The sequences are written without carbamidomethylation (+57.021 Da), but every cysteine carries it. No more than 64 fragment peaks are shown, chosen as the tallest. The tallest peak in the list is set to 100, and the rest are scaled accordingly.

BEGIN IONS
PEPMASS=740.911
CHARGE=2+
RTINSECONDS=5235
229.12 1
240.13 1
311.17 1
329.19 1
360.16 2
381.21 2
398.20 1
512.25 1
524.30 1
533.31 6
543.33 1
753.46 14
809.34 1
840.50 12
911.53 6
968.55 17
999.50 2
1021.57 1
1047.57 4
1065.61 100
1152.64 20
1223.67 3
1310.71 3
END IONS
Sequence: GLSASPGASPITIGPR (0.99)
Mods: none
Elemental formula: C64H109N19O21
Theoretical neutral mass: 1479.8045 Da
Share of listed intensity explained: 82%
Cleavages seen: 9 of 15
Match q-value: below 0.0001
Precursor neutral mass: 1479.807 Da
Residues whose order the peaks leave open: G1-L2, A4-S5, P10-I11, T12-I13, G14-R16
Annotation:
240.13,b3-H2O
311.17,b4-H2O
329.19,y3
398.20,b5-H2O
524.30,y11-H2O++
533.31,y11++
543.33,y5
753.46,y7
840.50,y8
911.53,y9
968.55,y10
1065.61,y11
1223.67,y13
1310.71,y14

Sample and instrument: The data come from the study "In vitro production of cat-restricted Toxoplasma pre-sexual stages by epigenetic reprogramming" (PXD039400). Species in the dataset: Homo sapiens and Toxoplasma gondii RH. The sample: strain: RH AP2XII-1 mAID / AP2XI-2 mAID; material: infected human foreskin fibroblast cells; genotype: AP2XII-1 and AP2XI-2 conditional double knockdown (auxin-inducible degron); treatment: indole-3-acetic acid (AP2 depletion); time: 48 h; medium: DMEM with 10% fetal bovine serum. The peptides result from digestion with trypsin. The experiment used Q Exactive HF as its mass spectrometer.